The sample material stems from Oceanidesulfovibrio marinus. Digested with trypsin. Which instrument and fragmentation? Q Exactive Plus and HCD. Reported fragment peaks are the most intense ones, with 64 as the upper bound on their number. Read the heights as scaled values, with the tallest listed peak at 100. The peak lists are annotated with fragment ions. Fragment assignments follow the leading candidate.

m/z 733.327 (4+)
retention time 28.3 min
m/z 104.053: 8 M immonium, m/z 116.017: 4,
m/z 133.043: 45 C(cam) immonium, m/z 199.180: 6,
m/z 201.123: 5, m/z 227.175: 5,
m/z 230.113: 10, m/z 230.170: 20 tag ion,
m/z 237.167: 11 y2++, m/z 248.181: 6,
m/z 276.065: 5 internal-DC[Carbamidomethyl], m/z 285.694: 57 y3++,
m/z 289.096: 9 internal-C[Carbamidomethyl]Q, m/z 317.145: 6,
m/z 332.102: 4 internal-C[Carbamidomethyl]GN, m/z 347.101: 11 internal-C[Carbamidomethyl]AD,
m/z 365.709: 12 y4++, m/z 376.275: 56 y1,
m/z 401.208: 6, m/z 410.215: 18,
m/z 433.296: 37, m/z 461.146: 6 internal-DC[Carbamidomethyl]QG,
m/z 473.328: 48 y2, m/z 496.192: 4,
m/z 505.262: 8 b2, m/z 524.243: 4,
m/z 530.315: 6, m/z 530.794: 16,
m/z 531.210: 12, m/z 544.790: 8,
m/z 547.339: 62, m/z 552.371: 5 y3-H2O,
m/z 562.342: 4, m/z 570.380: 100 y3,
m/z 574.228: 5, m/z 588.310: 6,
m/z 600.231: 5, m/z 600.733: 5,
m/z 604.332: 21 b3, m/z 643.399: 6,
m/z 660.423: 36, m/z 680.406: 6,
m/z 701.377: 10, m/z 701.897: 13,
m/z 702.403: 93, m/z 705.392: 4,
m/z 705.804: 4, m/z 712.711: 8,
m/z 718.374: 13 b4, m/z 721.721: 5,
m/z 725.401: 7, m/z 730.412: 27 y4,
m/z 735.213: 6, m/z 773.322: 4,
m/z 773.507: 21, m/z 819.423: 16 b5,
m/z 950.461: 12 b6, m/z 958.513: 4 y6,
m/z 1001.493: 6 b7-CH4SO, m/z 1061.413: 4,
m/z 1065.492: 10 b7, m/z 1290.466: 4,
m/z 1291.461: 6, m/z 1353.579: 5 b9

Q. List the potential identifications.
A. [TMT6plex]-M[Oxidation]QVNTMDC[Carbamidomethyl]QGC[Carbamidomethyl]GNC[Carbamidomethyl]ADIC[Carbamidomethyl]PPK[TMT6plex]
Estimated probability: 0.99

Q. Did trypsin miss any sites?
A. Count: 0.

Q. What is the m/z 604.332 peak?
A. That's b3 at m/z 604.332, in other words the first 3 residues (MQV), charge 1+.

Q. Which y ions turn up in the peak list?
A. y1, y2, y3, y4 and y6.